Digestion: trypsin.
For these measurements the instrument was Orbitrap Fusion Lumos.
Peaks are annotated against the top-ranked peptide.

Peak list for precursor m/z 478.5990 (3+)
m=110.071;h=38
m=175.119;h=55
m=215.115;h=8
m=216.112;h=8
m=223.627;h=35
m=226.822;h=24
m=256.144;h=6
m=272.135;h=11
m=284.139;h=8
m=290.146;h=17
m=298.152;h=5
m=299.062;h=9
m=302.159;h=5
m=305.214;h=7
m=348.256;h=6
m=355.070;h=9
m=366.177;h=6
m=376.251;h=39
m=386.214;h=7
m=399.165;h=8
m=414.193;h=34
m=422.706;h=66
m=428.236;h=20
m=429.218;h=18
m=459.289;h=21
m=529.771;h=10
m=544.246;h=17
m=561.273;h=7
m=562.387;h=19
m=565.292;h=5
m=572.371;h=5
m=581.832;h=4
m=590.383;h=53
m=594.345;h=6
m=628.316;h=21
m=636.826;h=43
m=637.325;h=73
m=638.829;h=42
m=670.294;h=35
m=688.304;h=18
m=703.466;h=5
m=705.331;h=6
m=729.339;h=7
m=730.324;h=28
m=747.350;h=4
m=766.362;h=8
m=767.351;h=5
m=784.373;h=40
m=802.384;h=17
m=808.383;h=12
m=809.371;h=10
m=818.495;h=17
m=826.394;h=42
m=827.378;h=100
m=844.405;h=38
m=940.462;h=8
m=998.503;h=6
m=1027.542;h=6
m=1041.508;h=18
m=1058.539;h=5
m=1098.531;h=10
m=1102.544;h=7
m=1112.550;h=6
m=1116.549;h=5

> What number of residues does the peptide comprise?
Residue count: 9.

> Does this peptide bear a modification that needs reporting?
Yes, a TMTpro tag on the N-terminus.

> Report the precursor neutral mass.
Using (m/z − 1.00728) × 3, the mass is 1432.775 Da.

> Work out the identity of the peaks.
827.378: y6-17; 422.706: y6(2+); 175.119: y1; 590.383: b3; 826.394: y6-18; 376.251: b1; 844.405: y6; 670.294: internal PWDRD; 223.627: y3(2+); 414.193: y6-17(2+); 730.324: y5-17; 459.289: b2-18; 428.236: y3-18; 562.387: a3; 1041.508: y8-17; 429.218: y3-17; 544.246: y4-17; 290.146: y2; 272.135: y2-18; 529.771: y8(2+); 215.115: y3-17(2+); 940.462: y7-17; 284.139: internal PW; 399.165: internal PWD; 305.214: whole tag; 729.339: y5-18; 561.273: y4; 256.144: internal PW-28; 348.256: a1; 572.371: b3-18; 1058.539: y8; 747.350: y5

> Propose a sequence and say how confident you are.
(tmtpro)-ATIPWDRDR, probability 0.99

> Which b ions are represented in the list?
b1 and b3.

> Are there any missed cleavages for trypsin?
1; cleavage was missed after R7.

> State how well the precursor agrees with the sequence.
The computed m/z is 478.5989; the error is therefore +0.3 ppm.